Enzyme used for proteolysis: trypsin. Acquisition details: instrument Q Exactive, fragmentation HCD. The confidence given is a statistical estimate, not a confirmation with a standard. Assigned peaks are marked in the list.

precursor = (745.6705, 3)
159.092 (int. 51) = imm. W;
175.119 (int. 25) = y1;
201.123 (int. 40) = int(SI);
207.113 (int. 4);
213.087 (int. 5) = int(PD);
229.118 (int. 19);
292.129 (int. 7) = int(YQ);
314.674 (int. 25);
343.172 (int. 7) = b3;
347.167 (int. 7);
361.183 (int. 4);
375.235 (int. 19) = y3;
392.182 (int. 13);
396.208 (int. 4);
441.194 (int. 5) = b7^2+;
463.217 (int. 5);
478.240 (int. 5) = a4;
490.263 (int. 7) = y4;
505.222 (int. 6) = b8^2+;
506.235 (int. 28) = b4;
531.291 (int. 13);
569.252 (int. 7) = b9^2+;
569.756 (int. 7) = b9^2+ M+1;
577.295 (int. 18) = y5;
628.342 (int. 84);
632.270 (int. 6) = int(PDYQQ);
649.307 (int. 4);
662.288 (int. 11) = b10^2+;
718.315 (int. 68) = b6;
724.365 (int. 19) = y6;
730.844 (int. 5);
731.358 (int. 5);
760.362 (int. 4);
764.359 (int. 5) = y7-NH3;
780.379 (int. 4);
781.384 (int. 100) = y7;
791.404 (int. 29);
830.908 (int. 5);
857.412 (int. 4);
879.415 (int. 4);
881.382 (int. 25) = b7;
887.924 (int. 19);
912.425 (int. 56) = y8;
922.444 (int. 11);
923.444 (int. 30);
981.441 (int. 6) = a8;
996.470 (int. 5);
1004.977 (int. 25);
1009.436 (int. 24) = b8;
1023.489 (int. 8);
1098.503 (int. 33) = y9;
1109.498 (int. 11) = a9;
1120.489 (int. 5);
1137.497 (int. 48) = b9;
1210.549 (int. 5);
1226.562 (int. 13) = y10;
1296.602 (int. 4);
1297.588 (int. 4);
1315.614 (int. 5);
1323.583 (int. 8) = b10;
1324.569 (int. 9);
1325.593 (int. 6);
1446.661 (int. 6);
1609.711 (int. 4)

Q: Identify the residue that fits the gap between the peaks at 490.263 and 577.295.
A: The separation is 87.032, consistent with serine (S) at residue mass 87.032.

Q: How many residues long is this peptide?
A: Length: 18 residues.

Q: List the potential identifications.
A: RGEYPDYQQWMGFSDSIR [confident]

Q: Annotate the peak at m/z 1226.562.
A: The peak at m/z 1226.562 is assigned to y10, which represents the last 10 residues (QWMGFSDSIR), charge 1+.